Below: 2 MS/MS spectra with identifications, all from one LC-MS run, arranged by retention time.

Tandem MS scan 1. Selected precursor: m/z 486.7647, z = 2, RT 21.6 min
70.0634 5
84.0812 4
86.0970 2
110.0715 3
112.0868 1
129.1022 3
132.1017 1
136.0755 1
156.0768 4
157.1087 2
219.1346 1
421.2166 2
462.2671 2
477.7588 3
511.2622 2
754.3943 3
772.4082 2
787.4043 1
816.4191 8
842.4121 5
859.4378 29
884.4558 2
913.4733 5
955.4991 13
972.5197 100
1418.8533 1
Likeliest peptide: RPQESRSL
Confidence: 0.85
Precursor error: +0.0 ppm | Taxon: Homo sapiens
Ions assigned:
ion	m/z
imm(P)	70.06
imm(L/I)	86.10
imm(R-17)	112.09
y1	132.10
y2	219.13
b7^2	421.22
y4	462.27
precursor-18^2	477.76
b4	511.26
b6	754.39
y7	816.42
precursor	972.52

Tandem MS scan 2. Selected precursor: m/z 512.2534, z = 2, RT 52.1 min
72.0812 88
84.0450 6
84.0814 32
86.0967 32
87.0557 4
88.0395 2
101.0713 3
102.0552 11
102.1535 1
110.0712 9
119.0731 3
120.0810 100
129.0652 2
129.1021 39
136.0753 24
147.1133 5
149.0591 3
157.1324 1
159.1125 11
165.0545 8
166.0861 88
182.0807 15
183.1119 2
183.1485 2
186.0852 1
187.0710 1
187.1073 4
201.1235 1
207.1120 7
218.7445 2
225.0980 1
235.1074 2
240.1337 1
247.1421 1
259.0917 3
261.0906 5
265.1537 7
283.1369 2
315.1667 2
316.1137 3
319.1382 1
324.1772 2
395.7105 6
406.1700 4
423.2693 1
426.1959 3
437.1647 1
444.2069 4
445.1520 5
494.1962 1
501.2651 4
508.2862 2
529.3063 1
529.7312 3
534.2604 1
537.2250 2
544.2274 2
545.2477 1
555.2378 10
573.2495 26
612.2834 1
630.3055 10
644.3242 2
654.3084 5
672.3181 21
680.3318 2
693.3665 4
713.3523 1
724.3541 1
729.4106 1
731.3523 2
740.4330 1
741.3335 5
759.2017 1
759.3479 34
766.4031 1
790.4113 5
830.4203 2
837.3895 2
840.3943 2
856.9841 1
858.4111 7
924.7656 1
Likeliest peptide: SVKGEEEVF
Confidence: 0.85
Precursor error: +0.2 ppm | Taxon: Homo sapiens
Ions assigned:
ion	m/z
imm(V)	72.08
imm(E-18)	84.05
imm(K-17)	84.08
imm(E)	102.06
imm(F)	120.08
a2	159.11
y1	166.09
int(GE)	187.07
b2	187.11
y2-18	247.14
int(EE)	259.09
y2	265.15
int(KGE)	315.17
int(GEE)	316.11
int(KGEE)	444.21
int(GEEE)	445.15
b5	501.27
b6	630.31
a7	731.35
b7-18	741.33
b7	759.35
a8	830.42
y7	837.39
b8	858.41

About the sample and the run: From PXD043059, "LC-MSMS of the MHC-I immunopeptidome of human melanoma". Sample from Homo sapiens. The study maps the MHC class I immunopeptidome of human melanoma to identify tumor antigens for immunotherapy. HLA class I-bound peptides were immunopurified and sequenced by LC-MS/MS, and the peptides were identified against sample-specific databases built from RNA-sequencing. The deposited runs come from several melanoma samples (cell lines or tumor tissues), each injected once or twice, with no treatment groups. Sample conditions: extract: MHC class I immunoprecipitated peptides. No enzymatic digestion preceded the measurement of these peptides. Recorded on orbitrap.